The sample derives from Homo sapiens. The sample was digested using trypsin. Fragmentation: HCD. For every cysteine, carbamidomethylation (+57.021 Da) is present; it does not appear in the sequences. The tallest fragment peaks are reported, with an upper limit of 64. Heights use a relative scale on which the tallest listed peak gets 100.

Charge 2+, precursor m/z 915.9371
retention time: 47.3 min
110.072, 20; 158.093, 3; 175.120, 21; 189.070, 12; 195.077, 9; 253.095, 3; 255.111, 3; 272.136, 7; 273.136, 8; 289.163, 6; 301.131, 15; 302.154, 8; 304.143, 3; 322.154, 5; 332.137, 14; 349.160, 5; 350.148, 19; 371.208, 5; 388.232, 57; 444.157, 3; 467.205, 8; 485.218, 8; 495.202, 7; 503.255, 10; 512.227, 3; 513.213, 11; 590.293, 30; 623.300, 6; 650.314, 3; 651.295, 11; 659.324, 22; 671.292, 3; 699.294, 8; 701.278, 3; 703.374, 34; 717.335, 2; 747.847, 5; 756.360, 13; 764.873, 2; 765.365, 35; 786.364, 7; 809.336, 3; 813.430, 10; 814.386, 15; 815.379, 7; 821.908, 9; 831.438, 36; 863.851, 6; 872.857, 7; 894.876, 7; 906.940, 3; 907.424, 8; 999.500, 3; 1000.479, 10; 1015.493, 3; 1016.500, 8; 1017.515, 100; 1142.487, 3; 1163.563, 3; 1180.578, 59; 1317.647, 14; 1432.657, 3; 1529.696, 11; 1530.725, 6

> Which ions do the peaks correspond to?
y1 175.120
y2 289.163
y3 388.232
y4 503.255
y5 590.293
y6 703.374
y7 831.438
y8 1017.515
y9 1180.578
y10 1317.647
y10++ 659.324
y11 1432.657
y12++ 765.365
y13++ 821.908
b2 189.070
b3 302.154
b6 651.295
y1-NH3 158.093
y2-NH3 272.136
y3-NH3 371.208
y7-H2O 813.430
y8-H2O 999.500
y8-NH3 1000.479
y9-NH3 1163.563
y10-H2O++ 650.314
y12-H2O++ 756.360
a6 623.300
p-H2O++ 906.940
p-NH3++ 907.424
internal N(deam)H 253.095
internal HY-CO 273.136
internal HY 301.131
internal PN(deam)H 350.148
internal PN(deam)HY 513.213
internal PN(deam)HYW 699.294
immonium H 110.072

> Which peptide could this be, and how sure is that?
MGLPN(deam)HYWQLSDVNR
Confidence in the match: 99%

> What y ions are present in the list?
y1, y2, y3, y4, y5, y6, y7, y8, y9, y10, y11, y12 and y13.

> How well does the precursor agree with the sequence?
Calculated m/z: 915.9332; error: +4.2 ppm.

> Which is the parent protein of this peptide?
Phosphatidylinositol-3-phosphate phosphatase MTMR7 (MTMR7, Q9Y216), residues 139 to 153.